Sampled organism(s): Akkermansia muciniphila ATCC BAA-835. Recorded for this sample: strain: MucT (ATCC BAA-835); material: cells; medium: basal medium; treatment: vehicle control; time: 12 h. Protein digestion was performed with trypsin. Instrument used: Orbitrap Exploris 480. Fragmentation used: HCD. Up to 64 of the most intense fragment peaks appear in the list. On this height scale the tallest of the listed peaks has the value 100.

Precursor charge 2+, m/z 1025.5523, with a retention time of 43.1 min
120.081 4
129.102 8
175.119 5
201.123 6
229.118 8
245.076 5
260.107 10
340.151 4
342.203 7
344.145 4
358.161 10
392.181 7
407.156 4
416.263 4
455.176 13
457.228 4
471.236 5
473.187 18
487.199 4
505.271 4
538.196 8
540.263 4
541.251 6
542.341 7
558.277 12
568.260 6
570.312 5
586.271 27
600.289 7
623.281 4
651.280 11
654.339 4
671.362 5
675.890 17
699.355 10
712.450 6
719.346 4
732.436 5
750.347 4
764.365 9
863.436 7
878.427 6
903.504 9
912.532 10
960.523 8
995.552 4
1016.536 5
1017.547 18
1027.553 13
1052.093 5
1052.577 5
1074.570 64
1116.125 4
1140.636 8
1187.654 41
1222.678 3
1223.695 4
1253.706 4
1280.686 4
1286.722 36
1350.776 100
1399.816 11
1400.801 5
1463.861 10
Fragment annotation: 175.119 = y1, 416.263 = y4, 903.504 = y9, 960.523 = y10, 1017.547 = y11, 1074.570 = y12, 1187.654 = y13, 1286.722 = y14, 1399.816 = y15, 260.107 = b2, 538.196 = b4, 651.280 = b5, 764.365 = b6, 863.436 = b7, 1016.536 = parent-H2O^2, 342.203 = internal DLI, 392.181 = internal YDL, 407.156 = internal QYD
Candidate: MQYDLIVIGGGPAGYVGAIR 0.90
PTMs: none | Molecular formula: C93H148N24O26S | Mass error: +8.9 ppm | Matched intensity: 39% | Backbone bonds with an ion: 11 of 19 | From protein: Dihydrolipoyl dehydrogenase (Amuc_1689, B2UM63) | Location: 1-20 | Measured neutral mass: 2049.090 Da
Looks chimeric with: EVEDLLPLLDAEAVAARPK/2 at m/z 1025.06, with 229.118 = b2, 358.161 = b3, 473.187 = b4, 542.341 = y5, 586.271 = b5, 699.355 = b6, 712.450 = y7, 912.532 = y9, 1027.553 = y10, 1140.636 = y11, 1350.776 = y13, 1463.861 = y14